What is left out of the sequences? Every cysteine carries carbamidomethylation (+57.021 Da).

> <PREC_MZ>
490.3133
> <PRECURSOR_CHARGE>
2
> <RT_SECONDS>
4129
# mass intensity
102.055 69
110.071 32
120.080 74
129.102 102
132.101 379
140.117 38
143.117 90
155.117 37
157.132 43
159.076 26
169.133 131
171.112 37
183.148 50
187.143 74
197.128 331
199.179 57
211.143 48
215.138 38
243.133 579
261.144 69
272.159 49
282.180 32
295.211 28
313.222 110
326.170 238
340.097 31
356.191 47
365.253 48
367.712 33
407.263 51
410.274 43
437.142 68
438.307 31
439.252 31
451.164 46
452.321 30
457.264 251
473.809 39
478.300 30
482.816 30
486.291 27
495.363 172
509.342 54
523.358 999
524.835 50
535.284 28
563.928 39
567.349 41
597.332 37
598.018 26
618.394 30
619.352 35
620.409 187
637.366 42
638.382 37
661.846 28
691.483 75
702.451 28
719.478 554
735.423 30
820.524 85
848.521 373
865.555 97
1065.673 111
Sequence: KLAPIPVEL
Confidence: secure
Elemental formula: C47H82N10O12
Monoisotopic mass: 978.6114 Da
Explained intensity: 71%
Backbone bonds with an ion: 6 of 8
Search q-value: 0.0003
Protein match: Centrosomal protein of 120 kDa (CEP120, Q8N960)
Protein positions: 320-328
Precursor neutral mass: 978.612 Da
Peak identities: 102.055 is E immonium, 132.101 is y1, 183.148 is int(PI-28), 197.128 is b4-17^2, 211.143 is int(PI), 243.133 is y2-18, 261.144 is y2, 282.180 is int(LAP), 295.211 is b3-18, 313.222 is b3, 326.170 is int(PVE), 407.263 is int(PIPV), 410.274 is b4, 439.252 is y4-18, 457.264 is y4, 495.363 is a5, 523.358 is b5, 620.409 is b6, 691.483 is a7, 702.451 is b7-17, 719.478 is b7, 820.524 is a8, 848.521 is b8

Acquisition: Sample conditions: organism: Homo sapiens infected with Mycobacterium bovis BCG; strain: THP-1; material: macrophage-like cells (PMA-differentiated); treatment: infection with BCG-GFP; extract: HLA class I-bound peptides (W6/32 immunoprecipitation); fraction: pooled odd HPLC fractions. These are peptides measured without any protease digest. Instrument = Orbitrap Fusion Lumos.